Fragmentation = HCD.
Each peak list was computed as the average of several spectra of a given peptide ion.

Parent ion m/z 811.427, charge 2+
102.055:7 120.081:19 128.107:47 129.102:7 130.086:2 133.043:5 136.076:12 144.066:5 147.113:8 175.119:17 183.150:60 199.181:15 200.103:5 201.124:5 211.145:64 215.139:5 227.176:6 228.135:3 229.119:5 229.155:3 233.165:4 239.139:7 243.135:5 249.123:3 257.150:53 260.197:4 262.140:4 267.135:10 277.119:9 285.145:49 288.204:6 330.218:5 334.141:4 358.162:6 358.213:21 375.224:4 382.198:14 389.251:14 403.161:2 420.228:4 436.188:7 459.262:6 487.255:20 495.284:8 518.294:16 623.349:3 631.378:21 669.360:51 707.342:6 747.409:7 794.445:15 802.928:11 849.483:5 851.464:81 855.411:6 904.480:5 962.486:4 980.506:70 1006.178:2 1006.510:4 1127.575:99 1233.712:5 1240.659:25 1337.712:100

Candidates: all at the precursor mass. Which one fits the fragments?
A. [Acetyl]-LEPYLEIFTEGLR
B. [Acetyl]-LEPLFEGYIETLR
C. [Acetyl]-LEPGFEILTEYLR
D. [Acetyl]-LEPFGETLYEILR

(B)

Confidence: 99%
Fragment annotation:
mz,ion
102.055,E immonium
120.081,F immonium
128.107,a1
136.076,Y immonium
175.119,y1
183.150,PL-CO internal
211.145,PL internal
215.139,TL internal
243.135,IE internal
249.123,FE-CO internal
257.150,a2
267.135,b2-H2O
277.119,FE internal
285.145,b2
288.204,y2
334.141,FEG internal
358.213,PLF internal
382.198,b3
389.251,y3
487.255,EPLF internal
495.284,b4
518.294,y4
631.378,y5
669.360,y11²⁺
707.342,PLFEGY internal
794.445,y6
851.464,y7
980.506,y8
1127.575,y9
1240.659,y10
1337.712,y11